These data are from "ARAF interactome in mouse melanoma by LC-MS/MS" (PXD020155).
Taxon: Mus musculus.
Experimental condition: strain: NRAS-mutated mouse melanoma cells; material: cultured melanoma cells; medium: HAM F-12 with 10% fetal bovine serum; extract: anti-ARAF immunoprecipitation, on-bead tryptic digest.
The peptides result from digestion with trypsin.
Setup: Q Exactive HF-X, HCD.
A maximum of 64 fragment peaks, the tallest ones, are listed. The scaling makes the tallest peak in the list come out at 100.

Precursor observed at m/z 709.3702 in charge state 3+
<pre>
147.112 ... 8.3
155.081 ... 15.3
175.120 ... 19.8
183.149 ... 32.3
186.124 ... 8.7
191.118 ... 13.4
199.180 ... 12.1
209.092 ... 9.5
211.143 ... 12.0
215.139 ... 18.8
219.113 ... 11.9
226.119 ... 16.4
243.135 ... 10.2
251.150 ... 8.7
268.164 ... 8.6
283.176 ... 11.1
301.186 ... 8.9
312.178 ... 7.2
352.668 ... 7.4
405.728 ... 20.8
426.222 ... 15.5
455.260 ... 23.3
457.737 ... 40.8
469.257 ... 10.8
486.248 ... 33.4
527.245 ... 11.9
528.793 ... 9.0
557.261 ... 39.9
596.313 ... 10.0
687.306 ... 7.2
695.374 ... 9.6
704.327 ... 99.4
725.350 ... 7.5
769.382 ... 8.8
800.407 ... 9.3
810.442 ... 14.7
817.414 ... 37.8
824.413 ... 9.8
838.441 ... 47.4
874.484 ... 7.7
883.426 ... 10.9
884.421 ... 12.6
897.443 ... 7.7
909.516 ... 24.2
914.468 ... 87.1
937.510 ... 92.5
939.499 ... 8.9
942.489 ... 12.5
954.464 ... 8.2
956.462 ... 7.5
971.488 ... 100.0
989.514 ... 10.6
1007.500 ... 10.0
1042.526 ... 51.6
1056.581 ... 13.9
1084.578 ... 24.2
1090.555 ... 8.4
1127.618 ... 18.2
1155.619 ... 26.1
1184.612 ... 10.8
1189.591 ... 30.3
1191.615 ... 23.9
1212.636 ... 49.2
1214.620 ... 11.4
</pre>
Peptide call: LEDGRGPLVFAGPIFMNHR
Probability correct: 99%
PTMs: none
Theoretical neutral mass: 2125.0891 Da
Share of listed intensity explained: 77%
Bond coverage: 12 of 18
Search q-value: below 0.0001
From protein: E3 ubiquitin-protein ligase MYCBP2 (Mycbp2, Q7TPH6)
Observed mass: 2125.089 Da
Fragment annotation: 175.120 y1, 312.178 y2, 426.222 y3, 557.261 y4, 704.327 y5, 352.668 y5++, 817.414 y6, 914.468 y7, 457.737 y7++, 971.488 y8, 486.248 y8++, 1042.526 y9, 1189.591 y10, 942.489 y17++, 243.135 b2, 838.441 b8, 937.510 b9, 469.257 b9++, 1084.578 b10, 1155.619 b11, 1212.636 b12, 687.306 y5-NH3, 897.443 y7-NH3, 954.464 y8-NH3, 215.139 a2, 810.442 a8, 909.516 a9, 1056.581 a10, 1127.618 a11, 155.081 internal GP, 183.149 internal PL-CO, 191.118 internal FA-CO, 211.143 internal PL, 219.113 internal FA, 226.119 internal AGP, 268.164 internal GPL